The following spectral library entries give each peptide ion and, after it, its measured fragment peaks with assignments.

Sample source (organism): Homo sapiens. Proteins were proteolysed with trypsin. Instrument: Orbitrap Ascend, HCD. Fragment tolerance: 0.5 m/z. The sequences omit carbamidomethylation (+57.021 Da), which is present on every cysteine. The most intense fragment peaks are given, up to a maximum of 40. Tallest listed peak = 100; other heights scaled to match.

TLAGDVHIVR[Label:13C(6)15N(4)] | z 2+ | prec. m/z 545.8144
120.1; 8%
129.1; 15%
137.1; 9%
143.1; 10%
155.1; 8%
173.1; 10%
177.1; 9%
185.1; 10% "y1+"
187.1; 69% "a2+"
201.1; 9%
215.1; 17% "b2+"
223.1; 9%
244.1; 8%
267.8; 10%
284.1; 10% "y2+"
309.2; 8%
391.2; 10%
403.2; 13% "y7++"
410.2; 11%
411.1; 8%
438.6; 26%
488.5; 8%
489.2; 14%
493.1; 19%
495.4; 8% "y9++"
517.3; 8% "y4-NH3+"
525.5; 7%
534.4; 12% "y4+"
537.0; 27% "precursor-H2O++"
593.3; 9%
623.5; 10%
633.4; 30% "y5+"
664.3; 10%
748.5; 9% "y6+"
805.5; 33% "y7+"
862.5; 7%
876.6; 100% "y8+"
880.5; 9%
962.6; 16%
977.6; 8%
How sure: 0.99